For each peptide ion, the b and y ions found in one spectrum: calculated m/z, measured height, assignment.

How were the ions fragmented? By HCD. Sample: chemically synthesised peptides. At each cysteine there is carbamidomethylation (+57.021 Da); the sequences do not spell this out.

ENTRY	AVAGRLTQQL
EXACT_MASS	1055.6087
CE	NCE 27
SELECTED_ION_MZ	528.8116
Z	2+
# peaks
132.102(48) y1
171.113(474) b2
242.150(202) b3
260.160(117) y2
388.219(22) y3
399.235(44) b8++
408.240(24) y7++
443.759(25) y8++
455.272(50) b5
463.264(97) b9++
489.267(9) y4
493.293(12) y9++
568.357(67) b6
669.404(164) b7
758.452(11) y6
797.463(453) b8
815.473(190) y7
886.510(999) y8
925.521(129) b9
985.579(11) y9

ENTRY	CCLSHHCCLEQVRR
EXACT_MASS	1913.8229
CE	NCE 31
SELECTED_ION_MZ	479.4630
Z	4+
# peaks
175.119(191) y1
279.677(102) y4++
321.069(195) b2
331.220(13) y2
344.198(19) y5++
374.183(35) y8+++
398.155(37) b6++
400.741(64) y6++
419.869(590) y9+++
430.288(12) y3
434.153(67) b3
465.556(508) y10+++
478.170(16) b7++
480.756(286) y7++
494.566(780) y11+++
521.185(25) b4
532.261(828) y12+++
558.186(25) b8++
558.347(25) y4
560.771(869) y8++
585.605(572) y13+++
629.301(999) y9++
658.244(70) b5
679.249(13) b10++
697.830(123) y10++
741.346(226) y11++
795.302(28) b6

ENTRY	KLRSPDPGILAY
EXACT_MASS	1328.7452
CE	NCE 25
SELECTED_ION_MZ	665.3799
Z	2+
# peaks
182.081(95) y1
242.186(9) b2
253.118(109) y2
349.203(7) b6++
366.202(89) y3
398.287(13) b3
426.240(60) b8++
482.782(523) b9++
485.319(10) b4
539.324(835) b10++
574.843(999) b11++
633.361(378) y6
697.399(595) b6
851.473(44) b8
932.472(9) y9
964.557(267) b9
1077.641(50) b10
1088.573(21) y10
1148.679(15) b11
1201.658(17) y11

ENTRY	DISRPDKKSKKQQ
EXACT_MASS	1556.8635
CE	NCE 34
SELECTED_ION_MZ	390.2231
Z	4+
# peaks
147.076(245) y1
229.118(85) b2
275.135(51) y2
309.682(39) y5++
373.730(130) y6++
403.230(128) y3
414.914(46) y10+++
437.777(423) y7++
443.925(999) y11+++
481.619(62) y12+++
531.325(51) y4
543.817(86) y9++
569.304(74) b5
618.357(318) y5
746.452(85) y6

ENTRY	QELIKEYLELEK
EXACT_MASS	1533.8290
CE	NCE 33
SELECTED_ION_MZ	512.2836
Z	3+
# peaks
147.113(999) y1
258.108(175) b2
276.155(403) y2
316.187(60) y5++
389.239(568) y3
518.282(840) y4
526.287(646) y8++
582.829(179) y9++
631.366(586) y5
639.371(173) y10++
694.869(73) b11++
794.429(431) y6
923.472(436) y7
1051.567(210) y8